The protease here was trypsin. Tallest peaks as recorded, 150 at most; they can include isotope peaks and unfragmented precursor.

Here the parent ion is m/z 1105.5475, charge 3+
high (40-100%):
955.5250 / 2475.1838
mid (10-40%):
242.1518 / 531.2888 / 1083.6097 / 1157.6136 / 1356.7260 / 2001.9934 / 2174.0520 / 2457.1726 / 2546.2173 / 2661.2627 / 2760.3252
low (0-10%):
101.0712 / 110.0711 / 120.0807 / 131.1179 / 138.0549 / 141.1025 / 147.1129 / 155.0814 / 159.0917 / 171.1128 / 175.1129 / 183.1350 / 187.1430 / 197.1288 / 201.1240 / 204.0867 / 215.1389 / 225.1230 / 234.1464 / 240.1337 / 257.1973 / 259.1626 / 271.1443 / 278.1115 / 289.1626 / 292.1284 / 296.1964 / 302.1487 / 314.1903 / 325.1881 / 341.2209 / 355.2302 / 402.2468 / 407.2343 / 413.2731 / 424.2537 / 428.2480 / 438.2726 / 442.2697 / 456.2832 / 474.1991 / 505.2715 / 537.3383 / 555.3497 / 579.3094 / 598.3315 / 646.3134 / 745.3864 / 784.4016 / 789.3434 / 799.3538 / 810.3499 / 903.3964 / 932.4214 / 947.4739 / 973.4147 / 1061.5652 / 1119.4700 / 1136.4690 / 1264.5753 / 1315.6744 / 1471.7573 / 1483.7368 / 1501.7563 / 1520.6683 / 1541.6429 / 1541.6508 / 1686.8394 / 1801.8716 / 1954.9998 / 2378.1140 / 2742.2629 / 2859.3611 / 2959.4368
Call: LQLTVVDAPGFGDSIDNTDSWKPIVDEINR (90%)
PTMs: none
Formula: C146H228N38O50
Precursor mass error: -7.8 ppm
Share of listed intensity explained: 70%
Bonds covered: 22 of 29
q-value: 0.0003
Neutral mass: 3313.621 Da
Peak assignments: 289.1626 -> y2+; 402.2468 -> y3+; 531.2888 -> y4+; 646.3134 -> y5+; 745.3864 -> y6+; 955.5250 -> y8+; 1083.6097 -> y9+; 1356.7260 -> y11+; 1471.7573 -> y12+; 1686.8394 -> y14+; 1801.8716 -> y15+; 2001.9934 -> y17+; 2174.0520 -> y19+; 2378.1140 -> y21+; 2475.1838 -> y22+; 2546.2173 -> y23+; 2661.2627 -> y24+; 2760.3252 -> y25+; 2859.3611 -> y26+; 242.1518 -> b2+; 355.2302 -> b3+; 456.2832 -> b4+; 555.3497 -> b5+; 2457.1726 -> b23+; 2742.2629 -> y25-H2O+; 225.1230 -> b2-NH3+; 438.2726 -> b4-H2O+; 537.3383 -> b5-H2O+; 155.0814 -> internal PG; 187.1430 -> internal LT-CO; 197.1288 -> internal LT-H2O; 201.1240 -> internal TV; 215.1389 -> internal LT; 302.1487 -> internal PGF; 413.2731 -> internal LTVV; 442.2697 -> internal QLTV; 474.1991 -> internal PGFGD; 101.0712 -> immonium Q; 120.0807 -> immonium F; 159.0917 -> immonium W